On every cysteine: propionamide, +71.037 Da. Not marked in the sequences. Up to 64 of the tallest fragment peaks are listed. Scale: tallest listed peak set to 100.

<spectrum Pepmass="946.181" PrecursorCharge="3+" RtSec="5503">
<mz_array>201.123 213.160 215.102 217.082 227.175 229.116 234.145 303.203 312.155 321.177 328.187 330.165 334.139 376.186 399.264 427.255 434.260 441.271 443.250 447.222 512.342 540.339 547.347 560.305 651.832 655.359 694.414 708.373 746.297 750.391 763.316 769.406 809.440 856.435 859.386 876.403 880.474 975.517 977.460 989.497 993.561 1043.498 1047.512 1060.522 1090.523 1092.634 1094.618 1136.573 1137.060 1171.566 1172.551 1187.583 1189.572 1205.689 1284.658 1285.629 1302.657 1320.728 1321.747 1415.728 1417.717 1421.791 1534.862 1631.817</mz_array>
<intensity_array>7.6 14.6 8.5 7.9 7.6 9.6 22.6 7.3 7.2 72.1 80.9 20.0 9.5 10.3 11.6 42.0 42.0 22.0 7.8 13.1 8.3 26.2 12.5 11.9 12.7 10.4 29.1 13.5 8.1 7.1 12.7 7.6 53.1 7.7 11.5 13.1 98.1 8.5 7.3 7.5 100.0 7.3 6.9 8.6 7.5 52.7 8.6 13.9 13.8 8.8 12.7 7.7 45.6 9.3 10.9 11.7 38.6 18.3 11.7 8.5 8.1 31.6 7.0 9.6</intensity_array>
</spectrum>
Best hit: VDIVLDNSGFELITDLVLADFLLSSK
Estimated probability: 99%
Mods: none
Formula: C130H210N28O42
Theoretical neutral mass: 2835.5157 Da
Explained intensity: 82%
Backbone bonds with an ion: 22 of 25
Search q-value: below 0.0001
Protein: Damage-control phosphatase ARMT1 (ARMT1, A3KMX8)
Residues: 248-273
Species: Bos taurus
Precursor neutral mass: 2835.521 Da
Order not shown by the fragments: V1-D2, G9-F10, S25-K26
Ions assigned:
internal-LS: 201.123
internal-IV: 213.160
b2: 215.102
internal-TD: 217.082
internal-LI: 227.175
internal-DI: 229.116
y2: 234.145
internal-ITD-H2O: 312.155
y3: 321.177
b3: 328.187
internal-ITD: 330.165
internal-GFE: 334.139
internal-DFL: 376.186
b4: 427.255
y4: 434.260
internal-DIVL: 441.271
internal-LITD: 443.250
internal-GFEL: 447.222
a5: 512.342
b5: 540.339
y5: 547.347
b6: 655.359
y6: 694.414
b7: 769.406
y7: 809.440
b8: 856.435
y8: 880.474
y9: 993.561
b10-NH3: 1043.498
b10: 1060.522
y10: 1092.634
b11-H2O: 1171.566
b11-NH3: 1172.551
b11: 1189.572
b12-H2O: 1284.658
b12-NH3: 1285.629
b12: 1302.657
y12: 1320.728
b13: 1415.728
y13: 1421.791
y14: 1534.862
b15: 1631.817

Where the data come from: The biological source of the sample is Bos taurus. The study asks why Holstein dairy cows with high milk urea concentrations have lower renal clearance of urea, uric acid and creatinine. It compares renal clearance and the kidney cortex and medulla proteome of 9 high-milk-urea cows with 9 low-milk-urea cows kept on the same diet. Digest: trypsin. Instrument used: Q Exactive HF.